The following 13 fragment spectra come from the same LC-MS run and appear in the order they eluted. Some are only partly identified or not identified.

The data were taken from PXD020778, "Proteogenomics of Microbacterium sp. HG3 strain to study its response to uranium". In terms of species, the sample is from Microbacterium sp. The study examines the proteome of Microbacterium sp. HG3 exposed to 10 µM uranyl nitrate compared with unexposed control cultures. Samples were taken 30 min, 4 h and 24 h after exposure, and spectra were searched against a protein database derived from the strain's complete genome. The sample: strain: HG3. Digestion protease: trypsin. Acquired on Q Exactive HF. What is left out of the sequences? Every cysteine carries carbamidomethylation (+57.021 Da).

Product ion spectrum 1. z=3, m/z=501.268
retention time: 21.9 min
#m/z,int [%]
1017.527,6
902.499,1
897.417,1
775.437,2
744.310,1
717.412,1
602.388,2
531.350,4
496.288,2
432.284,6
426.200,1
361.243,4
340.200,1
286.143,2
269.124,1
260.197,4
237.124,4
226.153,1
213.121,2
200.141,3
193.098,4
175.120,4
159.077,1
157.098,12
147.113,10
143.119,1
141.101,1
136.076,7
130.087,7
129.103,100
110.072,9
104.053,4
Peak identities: 129.10 a2 | 157.10 b2 | 147.11 y1 | 130.09 y1-NH3 | 432.28 y4 | 1017.53 y10 | 361.24 y3 | 260.20 y2 | 531.35 y5 | 200.14 int AK | 602.39 y6 | 286.14 b3 | 717.41 y7 | 902.50 y9
First choice: GVEAKN[+0.9840]GQDAVATLK, 90%
Elemental formula: C63H108N18O24
Calculated monoisotopic mass: 1500.7784 Da
Precursor neutral mass: 1500.782 Da

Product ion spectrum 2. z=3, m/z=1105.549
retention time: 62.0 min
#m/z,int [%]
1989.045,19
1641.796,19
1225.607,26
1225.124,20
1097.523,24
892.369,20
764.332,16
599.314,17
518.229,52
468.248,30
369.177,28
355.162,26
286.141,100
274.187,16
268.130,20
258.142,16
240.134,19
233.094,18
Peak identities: 286.14 b3 | 518.23 b5-H2O | 1225.61 b24^2+ | 1097.52 y9 | 268.13 b3-H2O | 599.31 y5 | 764.33 b7 | 258.14 a3
First choice: EGVYSIDTPPPTASGSLHIGHVFSYTHTDVK at M+2, 60%
Precursor neutral mass: 3313.625 Da (M+2 peak)

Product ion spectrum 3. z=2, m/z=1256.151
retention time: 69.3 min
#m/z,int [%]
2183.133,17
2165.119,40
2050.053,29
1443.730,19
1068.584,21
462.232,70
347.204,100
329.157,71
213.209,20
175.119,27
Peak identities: 347.20 y3 | 329.16 b3 | 462.23 y4 | 2165.12 y24-NH3 | 175.12 y1 | 1068.58 b11
First choice: RGDLNSAAIAVPAIATGGIAGGDDATR at M+1, 55%
Precursor neutral mass: 2510.287 Da (M+1 peak)

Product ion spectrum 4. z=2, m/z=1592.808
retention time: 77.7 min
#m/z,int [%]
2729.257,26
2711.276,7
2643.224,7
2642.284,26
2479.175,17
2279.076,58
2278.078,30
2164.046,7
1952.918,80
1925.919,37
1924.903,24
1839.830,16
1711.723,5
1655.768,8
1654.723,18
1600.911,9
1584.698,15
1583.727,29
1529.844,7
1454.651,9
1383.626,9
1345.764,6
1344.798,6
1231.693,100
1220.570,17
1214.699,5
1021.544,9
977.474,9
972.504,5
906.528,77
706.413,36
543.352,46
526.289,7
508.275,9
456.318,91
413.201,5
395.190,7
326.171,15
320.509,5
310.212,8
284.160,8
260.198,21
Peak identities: 1231.69 y11 | 456.32 y4 | 1952.92 b18 | 906.53 y8 | 2279.08 b21 isotope | 543.35 y5 | 1925.92 a18 isotope | 706.41 y6 | 2278.08 b21 | 1583.73 b14 | 1924.90 a18 | 260.20 y2 | 1654.72 b15 | 1220.57 b11 | 1839.83 b17 | 326.17 int PID | 1600.91 y15 | 1383.63 b12 | 1454.65 b13 | 977.47 b9 | 1021.54 y9 | 284.16 int SPV | 310.21 int PVL | 526.29 int PIDSI | 1529.84 y14 | 2711.28 b25-NH3 | 1344.80 y12 | 413.20 int PIDS
First choice: GYVSATQNRNEYAEAGQIPIDSIYSPVLK at M+1, 99%
Elemental formula: C141H219N37O47
Calculated monoisotopic mass: 3182.5884 Da
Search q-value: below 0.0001
Precursor neutral mass: 3183.601 Da (M+1 peak)

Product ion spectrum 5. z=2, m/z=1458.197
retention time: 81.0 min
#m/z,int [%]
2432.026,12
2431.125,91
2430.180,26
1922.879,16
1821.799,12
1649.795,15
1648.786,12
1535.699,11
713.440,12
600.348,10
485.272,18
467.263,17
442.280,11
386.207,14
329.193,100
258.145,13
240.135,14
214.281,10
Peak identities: 329.19 y3 | 485.27 b5 | 467.26 b5-H2O | 1649.80 y15 isotope | 386.21 b4 | 240.14 b2-H2O | 258.15 b2 | 1648.79 y15 | 713.44 y7 | 442.28 y4 | 1535.70 y14 | 600.35 y6
First choice: EKGAVPFTYTGDLGQYDEDDIASIPGR at M+1, 85%
Elemental formula: C128H192N32O46
Calculated monoisotopic mass: 2913.3668 Da
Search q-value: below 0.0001
Precursor neutral mass: 2914.379 Da (M+1 peak)

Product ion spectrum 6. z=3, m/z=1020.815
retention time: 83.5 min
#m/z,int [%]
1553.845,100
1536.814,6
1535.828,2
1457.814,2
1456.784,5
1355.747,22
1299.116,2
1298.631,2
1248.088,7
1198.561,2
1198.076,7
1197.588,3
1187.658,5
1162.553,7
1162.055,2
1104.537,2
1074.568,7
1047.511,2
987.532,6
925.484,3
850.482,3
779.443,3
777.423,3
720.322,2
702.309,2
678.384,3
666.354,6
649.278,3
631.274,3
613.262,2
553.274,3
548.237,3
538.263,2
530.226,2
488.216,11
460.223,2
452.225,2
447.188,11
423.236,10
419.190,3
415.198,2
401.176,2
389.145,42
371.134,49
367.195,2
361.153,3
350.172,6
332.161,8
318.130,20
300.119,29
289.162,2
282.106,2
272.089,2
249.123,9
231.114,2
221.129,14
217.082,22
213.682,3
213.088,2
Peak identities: 300.12 b3-H2O | 217.08 b2 | 318.13 b3 | 447.19 b4-H2O | 423.24 y3 | 332.16 int TFT-H2O | 1248.09 y22^2+ | 350.17 int TFT | 548.24 b5-H2O | 925.48 y16^2+ | 649.28 b6-H2O | 1162.06 y20^2+ | 401.18 int ERD | 1298.63 y23^2+ | 538.26 y4 | 1104.54 y19^2+ | 720.32 b7-H2O
First choice: SETFTTADDN[+0.9840]QPSVAIQVFQGERDFTR, 55%; else SETFTTADDNQ[+0.9840]PSVAIQVFQGERDFTR, 25%
These differ only in where the modification sits.
Precursor neutral mass: 3059.423 Da

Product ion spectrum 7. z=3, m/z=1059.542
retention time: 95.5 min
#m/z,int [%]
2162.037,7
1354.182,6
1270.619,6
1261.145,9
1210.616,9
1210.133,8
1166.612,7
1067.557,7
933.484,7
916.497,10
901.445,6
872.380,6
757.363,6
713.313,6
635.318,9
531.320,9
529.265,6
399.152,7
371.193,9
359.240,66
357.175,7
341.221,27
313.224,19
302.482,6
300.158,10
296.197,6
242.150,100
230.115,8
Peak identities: 242.15 b3 | 359.24 y3 | 341.22 b4 | 313.22 a4 | 916.50 y9 | 300.16 int AVE | 371.19 int VGVD | 635.32 y13-NH3^2+ | 230.12 int AAS | 1210.13 y27^2+ | 1166.61 y26^2+ | 757.36 b8
First choice: AVAVEDATSGAASAAAAGFATVVGVDRGTGADALR at M+1, 60%
Precursor neutral mass: 3175.604 Da (M+1 peak)

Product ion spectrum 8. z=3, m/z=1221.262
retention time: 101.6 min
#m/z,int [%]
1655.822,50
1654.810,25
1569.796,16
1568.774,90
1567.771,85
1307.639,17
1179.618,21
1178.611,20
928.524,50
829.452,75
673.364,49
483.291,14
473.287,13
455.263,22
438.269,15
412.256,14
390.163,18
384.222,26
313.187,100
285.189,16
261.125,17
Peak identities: 313.19 b4 | 1568.77 y14 isotope | 1567.77 y14 | 829.45 y8 | 928.52 y9 | 1655.82 y15 isotope | 673.36 y6 | 1654.81 y15 | 1179.62 y11 isotope | 1178.61 y11 | 390.16 int PYE | 261.13 int M[+15.9949]I | 1307.64 y12 | 285.19 a4 | 412.26 b5 | 483.29 b6 | 473.29 y4
First choice: VAAAVAAQAAQFTHTCFM[+15.9949]ISPYESYVGVAEALNR at M+2, 85%
Elemental formula: C162H247N43O50S2
Calculated monoisotopic mass: 3658.7548 Da
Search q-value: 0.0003
Precursor neutral mass: 3660.764 Da (M+2 peak)

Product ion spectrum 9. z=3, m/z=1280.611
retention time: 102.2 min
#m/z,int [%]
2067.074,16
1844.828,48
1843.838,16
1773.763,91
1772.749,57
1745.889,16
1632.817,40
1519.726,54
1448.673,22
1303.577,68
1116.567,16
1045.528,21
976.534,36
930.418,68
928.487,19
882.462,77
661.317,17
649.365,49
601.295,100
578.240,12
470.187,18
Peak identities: 1773.76 y15 isotope | 1303.58 y11 | 930.42 y8 | 1772.75 y15 | 649.37 b6 | 976.53 b9 | 470.19 int PENE | 661.32 y5
First choice: ELHLGVPMVPTTDYINTIAPENEPEFPGDEEVER at M+2, 30%; else ELHLGVPMVPTTDYIN[+0.9840]TIAPENEPEFPGDEEVER at M+1, 20%; else ELHLGVPMVPTTDYINTIAPEN[+0.9840]EPEFPGDEEVER at M+1, 5%
A deamidated peptide is hard to tell from a heavier isotope of the unmodified one.
Precursor neutral mass: 3838.811 Da (M+2 peak)

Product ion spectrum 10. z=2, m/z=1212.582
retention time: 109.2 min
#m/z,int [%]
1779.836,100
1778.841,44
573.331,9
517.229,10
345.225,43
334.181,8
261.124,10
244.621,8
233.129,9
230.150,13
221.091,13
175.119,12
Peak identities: 1779.84 y14 isotope | 1778.84 y14 | 345.23 y3 | 230.15 int TK | 175.12 y1 | 517.23 b6 | 573.33 y5
First choice: GATADTKPDIEEWWSYLDGLR at M+1, 90%
Elemental formula: C109H159N27O36
Calculated monoisotopic mass: 2422.1441 Da
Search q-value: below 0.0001
Precursor neutral mass: 2423.149 Da (M+1 peak)

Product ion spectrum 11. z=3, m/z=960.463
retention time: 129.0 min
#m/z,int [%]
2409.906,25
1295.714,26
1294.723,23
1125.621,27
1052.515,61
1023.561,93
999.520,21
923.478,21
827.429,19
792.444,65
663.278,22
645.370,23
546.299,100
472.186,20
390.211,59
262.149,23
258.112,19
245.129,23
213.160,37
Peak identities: 546.30 y6 | 792.44 y8 | 1052.52 y10 | 390.21 y4 | 262.15 y2 | 245.13 int PF | 645.37 y7 | 923.48 y9
First choice: AVAGEAGAPFYSISGSDFVEMFVGVGASR at M+1, 90%
Elemental formula: C129H192N32O41S
Calculated monoisotopic mass: 2877.3643 Da
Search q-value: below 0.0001
Precursor neutral mass: 2878.367 Da (M+1 peak)

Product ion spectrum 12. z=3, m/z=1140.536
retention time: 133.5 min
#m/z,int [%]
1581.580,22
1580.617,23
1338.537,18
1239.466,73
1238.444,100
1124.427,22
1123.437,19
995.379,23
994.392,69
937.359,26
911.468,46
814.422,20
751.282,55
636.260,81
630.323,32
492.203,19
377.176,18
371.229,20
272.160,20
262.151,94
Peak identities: 1238.44 y11 | 262.15 y2 | 636.26 y6 | 994.39 y9 | 751.28 y7 | 630.32 b6 | 937.36 y8 | 1580.62 y14 | 272.16 int SAI | 492.20 y4 | 1123.44 y10 | 377.18 y3
First choice: VMSAIQPAIAECGLVLALDQVDEGWDGSDDSR at M+2, 75%; else VMSAIQPAIAECGLVLALDQ[+0.9840]VDEGWDGSDDSR at M+1, 10%
A deamidated peptide is hard to tell from a heavier isotope of the unmodified one.
Precursor neutral mass: 3418.586 Da (M+2 peak)

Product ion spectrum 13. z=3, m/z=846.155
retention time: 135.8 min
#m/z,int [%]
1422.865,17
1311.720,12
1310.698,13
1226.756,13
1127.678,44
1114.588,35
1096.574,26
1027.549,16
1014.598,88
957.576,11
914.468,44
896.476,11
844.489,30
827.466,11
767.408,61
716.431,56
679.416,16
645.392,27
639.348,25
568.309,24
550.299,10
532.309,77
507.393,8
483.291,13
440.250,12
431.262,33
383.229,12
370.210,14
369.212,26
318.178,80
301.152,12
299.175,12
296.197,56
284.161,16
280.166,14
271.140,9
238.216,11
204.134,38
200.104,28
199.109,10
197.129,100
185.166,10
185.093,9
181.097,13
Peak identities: 197.13 int PV | 1014.60 y10 | 318.18 y3 | 532.31 y5 | 767.41 b9 | 716.43 y7 | 296.20 int PVV | 1127.68 y11 | 914.47 b10 | 204.13 y2 | 1114.59 b12 | 431.26 y4 | 844.49 y8 | 200.10 int AQ | 645.39 y6 | 1096.57 b12-H2O | 369.21 b4 | 639.35 b8 | 568.31 b7 | 1422.87 y14 | 284.16 int SPV | 1027.55 b11 | 280.17 b3-H2O | 370.21 int GLQA | 1310.70 b14 | 181.10 b2-H2O | 1226.76 y12 | 383.23 int SPVV | 301.15 y3-NH3 | 440.25 b5 | 827.47 y8-NH3 | 957.58 y9 | 896.48 b10-H2O | 550.30 b7-H2O | 199.11 b2 | 185.09 int SP | 271.14 int AAQ
First choice: PTVAAGAAQFLSPVVLGLQALTINGK, 99%
Elemental formula: C116H194N30O33
Calculated monoisotopic mass: 2535.4425 Da
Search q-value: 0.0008
Precursor neutral mass: 2535.443 Da